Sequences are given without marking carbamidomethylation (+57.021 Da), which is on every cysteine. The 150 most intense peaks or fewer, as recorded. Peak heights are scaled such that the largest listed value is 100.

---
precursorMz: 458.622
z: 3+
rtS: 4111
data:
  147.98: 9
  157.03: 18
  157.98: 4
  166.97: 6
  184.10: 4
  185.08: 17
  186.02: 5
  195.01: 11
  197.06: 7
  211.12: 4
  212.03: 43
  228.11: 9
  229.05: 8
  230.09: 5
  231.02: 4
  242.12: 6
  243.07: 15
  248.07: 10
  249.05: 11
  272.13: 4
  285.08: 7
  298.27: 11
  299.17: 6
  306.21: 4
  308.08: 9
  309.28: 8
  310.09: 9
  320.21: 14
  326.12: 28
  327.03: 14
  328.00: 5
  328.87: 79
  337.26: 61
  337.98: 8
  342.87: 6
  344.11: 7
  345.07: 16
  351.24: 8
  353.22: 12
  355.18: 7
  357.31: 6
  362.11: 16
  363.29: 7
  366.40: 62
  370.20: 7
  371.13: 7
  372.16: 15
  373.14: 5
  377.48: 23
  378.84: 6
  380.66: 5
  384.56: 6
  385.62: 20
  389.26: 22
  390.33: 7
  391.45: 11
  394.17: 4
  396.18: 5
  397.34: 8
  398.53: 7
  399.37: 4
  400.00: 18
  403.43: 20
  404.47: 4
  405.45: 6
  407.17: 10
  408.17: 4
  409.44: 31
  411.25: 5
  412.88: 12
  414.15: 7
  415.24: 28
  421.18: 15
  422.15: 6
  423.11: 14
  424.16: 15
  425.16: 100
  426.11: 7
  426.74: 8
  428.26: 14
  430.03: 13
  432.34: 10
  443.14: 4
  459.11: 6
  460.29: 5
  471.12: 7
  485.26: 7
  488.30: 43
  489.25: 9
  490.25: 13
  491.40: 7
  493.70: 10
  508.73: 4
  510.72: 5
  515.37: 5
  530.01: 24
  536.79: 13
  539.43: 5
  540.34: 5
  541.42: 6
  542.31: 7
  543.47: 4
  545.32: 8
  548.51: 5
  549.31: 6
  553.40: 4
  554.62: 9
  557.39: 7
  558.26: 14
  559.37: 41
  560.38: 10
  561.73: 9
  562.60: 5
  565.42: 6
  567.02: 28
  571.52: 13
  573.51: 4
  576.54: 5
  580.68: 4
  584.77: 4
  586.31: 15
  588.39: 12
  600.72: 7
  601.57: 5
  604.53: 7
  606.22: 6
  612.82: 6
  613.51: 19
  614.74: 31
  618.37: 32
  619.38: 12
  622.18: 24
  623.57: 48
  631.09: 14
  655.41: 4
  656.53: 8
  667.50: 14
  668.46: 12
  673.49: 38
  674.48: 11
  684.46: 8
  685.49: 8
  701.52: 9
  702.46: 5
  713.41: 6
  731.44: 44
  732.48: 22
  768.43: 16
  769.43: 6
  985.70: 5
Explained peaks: y(3) +KEL at 389.26; y(4) +V at 488.30; y(5) +A at 559.37; y(6) +N at 673.49; y(6)++ at 337.26; y(10)++ at 567.02; y(11)++ +I at 623.57; b(2) +KI at 242.12; b(3) +K at 370.20; b(5) +AF at 588.39; b(6) +I at 701.52; b(9) +NAV at 985.70; b(11)++ +KE at 622.18; y(3) isotope at 390.33; y(4) isotope at 489.25; y(5) isotope at 560.38; y(6) isotope at 674.48; b(6) isotope at 702.46
Peptide candidates: {"KIKAFINAVKEL": "firm, 99%"}
Chemical formula: C65H112N16O16 | Backbone bonds with an ion: 9 of 11 | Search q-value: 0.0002 | From protein: Multifunctional tryptophan biosynthesis protein (trp1, Q92370) | Precursor neutral mass: 1372.844 Da | Stretches of unproven order: A4-F5, K10-E11

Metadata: The sample was prepared from Schizosaccharomyces pombe OY26. Experimental condition: strain: oy26; material: whole cell lysate; extract: in-gel digest with GluC. enzyme=Glu-C. Precursors were fragmented using CID; instrument: LTQ Orbitrap Elite. Low-resolution MS/MS; allow 0.5 m/z on fragment masses.